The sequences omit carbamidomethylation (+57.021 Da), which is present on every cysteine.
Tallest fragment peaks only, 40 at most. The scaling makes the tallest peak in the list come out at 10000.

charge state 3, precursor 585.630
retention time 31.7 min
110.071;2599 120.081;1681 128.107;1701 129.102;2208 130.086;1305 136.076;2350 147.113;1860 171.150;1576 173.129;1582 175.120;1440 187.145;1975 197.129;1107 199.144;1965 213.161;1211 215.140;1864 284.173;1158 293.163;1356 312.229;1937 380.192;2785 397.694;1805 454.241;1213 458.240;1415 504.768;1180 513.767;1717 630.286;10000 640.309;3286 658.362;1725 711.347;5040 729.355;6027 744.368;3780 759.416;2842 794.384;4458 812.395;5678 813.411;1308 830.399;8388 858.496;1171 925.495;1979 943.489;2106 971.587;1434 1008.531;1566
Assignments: y1 147.113, y2 284.173, y4 458.240, y6 630.286, y7 729.355, y8 830.399, y9 943.489, b2 293.163, b3 380.192, b5 640.309, b6 711.347, b7 812.395, b9++ 513.767, y1-H2O 129.102, y1-NH3 130.086, b7-H2O 794.384, b7-H2O++ 397.694, b8-H2O++ 454.241, b9-H2O 1008.531, b9-H2O++ 504.768, int. TL-CO 187.145, int. TL-H2O 197.129, int. TL 215.140, immonium H 110.071, immonium Y 136.076
Match: [+42.0106]-HLSPYATLTVGDSSHK (99%)
Chemical formula: C77H119N21O26; Matched intensity: 73%; Source protein: Extended synaptotagmin-1 (ESYT1, Q9BSJ8); Protein positions: 818-833; Precursor neutral mass: 1753.868 Da; Order not fixed by the main ion series: H1-L2, P4-Y5, G11-D12

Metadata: The specimen is from Homo sapiens. The protease here was trypsin. These are HCD spectra.